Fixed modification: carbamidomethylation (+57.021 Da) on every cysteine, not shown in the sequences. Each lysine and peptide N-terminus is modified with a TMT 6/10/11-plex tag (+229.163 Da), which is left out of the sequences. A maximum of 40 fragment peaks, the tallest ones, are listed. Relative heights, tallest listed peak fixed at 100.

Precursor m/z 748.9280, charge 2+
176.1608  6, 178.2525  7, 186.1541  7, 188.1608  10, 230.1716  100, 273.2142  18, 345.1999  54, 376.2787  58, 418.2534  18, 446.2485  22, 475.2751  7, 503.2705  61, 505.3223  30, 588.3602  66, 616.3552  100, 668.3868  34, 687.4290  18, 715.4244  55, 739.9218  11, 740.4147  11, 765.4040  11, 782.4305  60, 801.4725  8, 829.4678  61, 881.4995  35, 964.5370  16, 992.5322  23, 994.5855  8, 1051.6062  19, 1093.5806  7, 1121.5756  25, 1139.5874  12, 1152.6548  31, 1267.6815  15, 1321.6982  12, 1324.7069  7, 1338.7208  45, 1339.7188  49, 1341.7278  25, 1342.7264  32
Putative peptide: DTGLVNYEK (confidence 99%)
Modified residues: only the fixed ones
Calculated monoisotopic mass: 1495.8288 Da
Mass error: +8.4 ppm
Explained intensity: 79%
Protein match: DEAD/DEAH box helicase domain protein (Dhaf_3073, B8G035)
Residues: 209-217
Neutral mass: 1495.841 Da
Order not fixed by the main ion series: none
Interpreted peaks:
176.1608  6 "unassigned", 178.2525  7 "unassigned", 186.1541  7 "unassigned", 188.1608  10 "unassigned", 230.1716  100 "tag ion", 273.2142  18 "unassigned", 345.1999  54 "b1", 376.2787  58 "y1", 418.2534  18 "a2", 446.2485  22 "b2", 475.2751  7 "a3", 503.2705  61 "b3", 505.3223  30 "y2", 588.3602  66 "a4", 616.3552  100 "b4", 668.3868  34 "y3", 687.4290  18 "a5", 715.4244  55 "b5", 739.9218  11 "precursor-H2O^2", 740.4147  11 "precursor-NH3^2", 765.4040  11 "y4-NH3", 782.4305  60 "y4", 801.4725  8 "a6", 829.4678  61 "b6", 881.4995  35 "y5", 964.5370  16 "a7", 992.5322  23 "b7", 994.5855  8 "y6", 1051.6062  19 "y7", 1093.5806  7 "a8", 1121.5756  25 "b8", 1139.5874  12 "unassigned", 1152.6548  31 "y8", 1267.6815  15 "unassigned", 1321.6982  12 "unassigned", 1324.7069  7 "unassigned", 1338.7208  45 "unassigned", 1339.7188  49 "unassigned", 1341.7278  25 "unassigned", 1342.7264  32 "unassigned"

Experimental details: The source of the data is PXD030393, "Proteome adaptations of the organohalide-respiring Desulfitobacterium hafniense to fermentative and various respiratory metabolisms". Material from Desulfitobacterium hafniense DCB-2 was analysed. Recorded for this sample: strain: DCB-2; material: cells; extract: OFF-Gel peptide fraction; fraction: 01. The peptides result from digestion with trypsin. Which instrument and fragmentation? Orbitrap Fusion Lumos and HCD.